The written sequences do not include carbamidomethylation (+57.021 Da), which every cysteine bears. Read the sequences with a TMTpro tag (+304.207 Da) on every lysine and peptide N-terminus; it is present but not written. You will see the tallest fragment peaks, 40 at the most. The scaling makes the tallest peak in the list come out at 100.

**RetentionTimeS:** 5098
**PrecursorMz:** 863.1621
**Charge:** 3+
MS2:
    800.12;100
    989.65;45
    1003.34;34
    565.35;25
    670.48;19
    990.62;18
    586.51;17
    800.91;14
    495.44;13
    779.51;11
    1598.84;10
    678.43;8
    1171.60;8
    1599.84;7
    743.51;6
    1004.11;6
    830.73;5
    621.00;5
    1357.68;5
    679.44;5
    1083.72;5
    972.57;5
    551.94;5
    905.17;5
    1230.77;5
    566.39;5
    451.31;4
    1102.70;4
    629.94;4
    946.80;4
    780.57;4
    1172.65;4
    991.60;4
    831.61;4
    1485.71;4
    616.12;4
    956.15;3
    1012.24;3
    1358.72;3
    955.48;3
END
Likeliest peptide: YGGTFQNVSVQLPITLNK
Confidence: very high, 99%
PTMs: only the fixed ones | Molecular formula: C106[13C]14H193N25[15N]4O33 | Calculated monoisotopic mass: 2586.4667 Da | Explained intensity: 89% | Source protein: AP-2 complex subunit alpha-2 (AP2A2, O94973) | Species: Homo sapiens
Explained peaks:
m/z 451.31: y1
m/z 565.35: y2
m/z 678.43: y3
m/z 779.51: y4
m/z 989.65: y6
m/z 495.44: y6²⁺
m/z 1102.70: y7
m/z 551.94: y7²⁺
m/z 1230.77: y8
m/z 616.12: y8²⁺
m/z 1171.60: b8
m/z 586.51: b8²⁺
m/z 629.94: b9²⁺
m/z 1357.68: b10
m/z 1485.71: b11
m/z 743.51: b11²⁺
m/z 1598.84: b12
m/z 800.12: b12²⁺
m/z 905.17: b14²⁺
m/z 955.48: b15²⁺
m/z 1012.24: b16²⁺
m/z 972.57: y6-NH3
m/z 621.00: b9-H2O²⁺
m/z 670.48: b10-H2O²⁺
m/z 1003.34: y15²⁺ or b16-H2O²⁺
m/z 566.39: y2 M+1
m/z 780.57: y4 M+1
m/z 990.62: y6 M+1
m/z 1172.65: b8 M+1
m/z 1358.72: b10 M+1
m/z 1599.84: b12 M+1

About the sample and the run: This one is from Homo sapiens. The sample: material: retina (macular punch inferior to fovea); mixed in multiplex: post-mortem interval 12 h and 18 h, 7 donors; fraction: high pH fraction 33% acetonitrile. Enzyme: trypsin. The mass spectrometer used was Orbitrap Eclipse, with CID as the fragmentation method. The fragment scans are low resolution (about ±0.5 m/z).